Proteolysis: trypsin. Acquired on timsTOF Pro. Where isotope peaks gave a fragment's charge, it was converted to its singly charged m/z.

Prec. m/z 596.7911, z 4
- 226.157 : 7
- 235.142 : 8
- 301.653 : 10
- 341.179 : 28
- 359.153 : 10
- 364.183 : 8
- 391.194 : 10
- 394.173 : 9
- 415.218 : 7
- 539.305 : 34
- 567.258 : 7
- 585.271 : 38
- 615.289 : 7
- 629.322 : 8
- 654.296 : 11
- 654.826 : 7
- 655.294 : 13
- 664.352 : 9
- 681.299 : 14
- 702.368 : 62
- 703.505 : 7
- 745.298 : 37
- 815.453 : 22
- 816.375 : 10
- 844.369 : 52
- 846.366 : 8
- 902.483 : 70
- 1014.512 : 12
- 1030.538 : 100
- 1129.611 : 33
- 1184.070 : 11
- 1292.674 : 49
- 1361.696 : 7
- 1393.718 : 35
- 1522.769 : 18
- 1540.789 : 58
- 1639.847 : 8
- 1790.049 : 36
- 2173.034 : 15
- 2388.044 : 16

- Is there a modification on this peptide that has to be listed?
  The answer is yes: oxidation on M5 and carbamidomethylation on C6.

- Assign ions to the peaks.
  {"1030.54": "y8", "902.48": "y7", "702.37": "y5", "1540.79": "y12", "844.37": "b7", "1292.67": "y10", "585.27": "b5", "745.30": "b6", "1393.72": "y11", "539.31": "y4", "1129.61": "y9", "341.18": "b3", "815.45": "y6", "1522.77": "y12-H2O", "681.30": "b6-CH4SO", "816.38": "a7", "391.19": "int(YVQ)", "1639.85": "y13", "567.26": "b5-H2O", "226.16": "b2"}

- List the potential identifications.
  KPDPM(+15.99)C(+57.02)VFTYVQSLYNHLR - 99%

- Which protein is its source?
  Smoothelin-like protein 2 (Smtnl2, Q8CI12), residues 435 to 453.

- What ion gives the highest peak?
  The peak at m/z 1030.538 is assigned to y8, which represents the last 8 residues (QSLYNHLR), charge 1+.

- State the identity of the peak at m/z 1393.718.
  m/z 1393.718 is y11: the last 11 residues (TYVQSLYNHLR), charge 1+.